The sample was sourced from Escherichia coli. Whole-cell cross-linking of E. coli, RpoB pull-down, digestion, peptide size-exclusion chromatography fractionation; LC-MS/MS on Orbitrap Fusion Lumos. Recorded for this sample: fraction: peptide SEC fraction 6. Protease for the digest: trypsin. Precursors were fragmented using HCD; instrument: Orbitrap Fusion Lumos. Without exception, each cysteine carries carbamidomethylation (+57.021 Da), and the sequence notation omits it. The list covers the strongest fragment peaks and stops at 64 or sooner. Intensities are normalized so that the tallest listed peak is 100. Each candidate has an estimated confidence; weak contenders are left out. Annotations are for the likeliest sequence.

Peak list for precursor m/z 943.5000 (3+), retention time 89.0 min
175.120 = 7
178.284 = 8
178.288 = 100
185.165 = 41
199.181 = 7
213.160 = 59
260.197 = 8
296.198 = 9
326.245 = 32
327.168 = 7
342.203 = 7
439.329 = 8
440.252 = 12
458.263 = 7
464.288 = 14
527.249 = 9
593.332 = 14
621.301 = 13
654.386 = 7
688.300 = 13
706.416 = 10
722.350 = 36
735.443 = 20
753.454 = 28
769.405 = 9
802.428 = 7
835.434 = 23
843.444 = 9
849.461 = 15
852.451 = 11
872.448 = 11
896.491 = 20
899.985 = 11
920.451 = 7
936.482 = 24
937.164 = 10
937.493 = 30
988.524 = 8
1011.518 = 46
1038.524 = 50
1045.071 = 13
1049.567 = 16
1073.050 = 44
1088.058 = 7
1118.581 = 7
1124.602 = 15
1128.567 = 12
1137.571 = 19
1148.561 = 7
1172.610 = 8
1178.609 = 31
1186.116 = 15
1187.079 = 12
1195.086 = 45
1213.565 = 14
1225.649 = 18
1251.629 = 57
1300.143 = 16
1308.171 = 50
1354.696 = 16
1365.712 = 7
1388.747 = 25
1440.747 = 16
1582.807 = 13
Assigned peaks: 175.120 = y1; 621.301 = y4; 722.350 = y5; 835.434 = y6; 936.482 = y7; 1049.567 = y8; 1178.609 = y9; 1388.747 = y11; 1038.524 = y17^2+; 1088.058 = y18^2+; 1186.116 = y20^2+; 458.263 = b5; 654.386 = b7; 753.454 = b8; 1440.747 = b14; 327.168 = b4-H2O; 440.252 = b5-H2O; 735.443 = b8-H2O; 937.493 = precursor-H2O^3+; 296.198 = internal PVV; 688.300 = internal PLSM[Oxidation]EN
Best hit: SLGSLPVVPLSM[Oxidation]ENPIELTLTEW[Dioxidation]VR
Certainty: 0.85
Modifications: oxidation on M12 and dioxidation on W23
Share of listed intensity explained: 32%
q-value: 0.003
Protein: Recombination-associated protein RdgC (rdgC, P36767)
Position in protein: 157-181